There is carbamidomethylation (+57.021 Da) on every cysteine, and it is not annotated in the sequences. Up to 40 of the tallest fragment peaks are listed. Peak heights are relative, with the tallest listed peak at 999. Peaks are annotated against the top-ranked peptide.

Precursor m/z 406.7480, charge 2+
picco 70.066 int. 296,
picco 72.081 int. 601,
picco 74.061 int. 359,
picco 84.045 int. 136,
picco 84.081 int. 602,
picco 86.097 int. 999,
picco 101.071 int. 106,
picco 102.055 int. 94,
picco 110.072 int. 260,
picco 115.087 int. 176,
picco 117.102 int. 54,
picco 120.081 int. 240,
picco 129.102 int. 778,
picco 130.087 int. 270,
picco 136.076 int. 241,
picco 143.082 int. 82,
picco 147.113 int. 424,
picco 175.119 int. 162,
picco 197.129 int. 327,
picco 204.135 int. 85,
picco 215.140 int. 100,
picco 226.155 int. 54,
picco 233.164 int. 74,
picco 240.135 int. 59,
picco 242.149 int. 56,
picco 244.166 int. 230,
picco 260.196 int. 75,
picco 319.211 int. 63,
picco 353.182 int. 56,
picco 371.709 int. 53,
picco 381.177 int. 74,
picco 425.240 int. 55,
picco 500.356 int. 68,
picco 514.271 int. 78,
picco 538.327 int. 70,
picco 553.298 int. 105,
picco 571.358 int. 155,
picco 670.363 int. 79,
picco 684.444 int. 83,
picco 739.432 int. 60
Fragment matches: 147.11 = y1, 425.24 = b4, 538.33 = b5, 129.10 = y1-H2O, 130.09 = y1-NH3, 70.07 = P immonium, 74.06 = T immonium, 84.05 = Q-NH3 immonium, 84.08 = K-NH3 immonium, 86.10 = L/I immonium, 101.07 = Q immonium
Plausible peptides:
1. (ac)-APTLLQK (confidence 65%)
Measured neutral mass: 811.481 Da

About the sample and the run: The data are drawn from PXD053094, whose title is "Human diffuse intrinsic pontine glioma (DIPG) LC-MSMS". Sample source (organism): Homo sapiens. Experimental condition: material: anti-Flag immunoprecipitate from whole-cell lysate; extract: Flag affinity pull-down, SDS-PAGE gel bands. The peptides come from proteins digested with trypsin. The fragmentation method was HCD, and the measurements were made on Q Exactive HF.